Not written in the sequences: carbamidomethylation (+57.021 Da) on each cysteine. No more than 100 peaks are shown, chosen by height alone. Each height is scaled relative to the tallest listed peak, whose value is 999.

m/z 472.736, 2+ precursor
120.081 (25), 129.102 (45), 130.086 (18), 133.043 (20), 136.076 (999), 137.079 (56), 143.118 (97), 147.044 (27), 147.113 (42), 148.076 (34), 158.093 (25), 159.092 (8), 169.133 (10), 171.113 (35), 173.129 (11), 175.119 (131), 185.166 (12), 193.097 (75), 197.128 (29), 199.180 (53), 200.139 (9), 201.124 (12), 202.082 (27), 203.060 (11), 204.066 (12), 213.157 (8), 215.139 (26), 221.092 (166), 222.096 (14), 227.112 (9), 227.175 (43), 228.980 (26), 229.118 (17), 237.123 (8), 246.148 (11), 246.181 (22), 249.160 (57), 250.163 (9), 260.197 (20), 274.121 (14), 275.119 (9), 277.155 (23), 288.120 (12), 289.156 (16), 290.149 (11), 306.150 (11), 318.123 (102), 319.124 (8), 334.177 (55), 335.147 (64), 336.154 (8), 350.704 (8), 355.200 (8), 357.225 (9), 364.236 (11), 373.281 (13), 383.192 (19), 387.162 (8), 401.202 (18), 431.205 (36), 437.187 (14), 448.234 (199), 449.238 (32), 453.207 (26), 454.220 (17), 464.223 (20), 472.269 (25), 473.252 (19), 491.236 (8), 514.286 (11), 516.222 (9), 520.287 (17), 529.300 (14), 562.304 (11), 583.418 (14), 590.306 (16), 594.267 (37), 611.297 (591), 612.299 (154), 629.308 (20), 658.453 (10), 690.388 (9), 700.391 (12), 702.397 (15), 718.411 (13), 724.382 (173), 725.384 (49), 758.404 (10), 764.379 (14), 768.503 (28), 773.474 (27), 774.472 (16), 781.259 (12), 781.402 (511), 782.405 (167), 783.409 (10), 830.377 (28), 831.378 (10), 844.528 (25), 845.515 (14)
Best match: YGIYLCR
Chance of being right: 99%
Modified residues: only the fixed ones
Intensity explained: 77%
Bonds covered: 6 of 6
Measured neutral mass: 943.457 Da
Fragment matches:
| m/z | ion |
|---|---|
| 133.04 | imm C(cam) |
| 136.08 | imm Y |
| 137.08 | imm Y M+1 |
| 143.12 | int(GI-CO) |
| 158.09 | y1-NH3 |
| 171.11 | int(GI) |
| 175.12 | y1 |
| 193.10 | a2 |
| 221.09 | b2 |
| 222.10 | b2 M+1 |
| 249.16 | int(IY-CO) |
| 250.16 | int(IY-CO) M+1 |
| 274.12 | int(LC) |
| 277.16 | int(IY) |
| 306.15 | y4++ |
| 318.12 | y2-NH3 |
| 319.12 | y2-NH3 M+1 |
| 334.18 | b3 |
| 335.15 | y2 |
| 336.15 | y2 M+1 |
| 431.21 | y3-NH3 |
| 437.19 | int(YLC) |
| 448.23 | y3 |
| 449.24 | y3 M+1 |
| 464.22 | precursor-NH3++ |
| 594.27 | y4-NH3 |
| 611.30 | y4 |
| 612.30 | y4 M+1 |
| 724.38 | y5 |
| 725.38 | y5 M+1 |
| 764.38 | y6-NH3 |
| 781.40 | y6 |
| 782.41 | y6 M+1 |
| 783.41 | y6 M+2 |

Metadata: Conditions of this sample: organism: Metallosphaera javensis and Candidatus Micrarchaeota ARM-1; material: whole cells; treatment: co-culture with symbiont ARM-1. Proteins were digested with trypsin. Acquisition details: instrument Orbitrap Exploris 480, fragmentation HCD.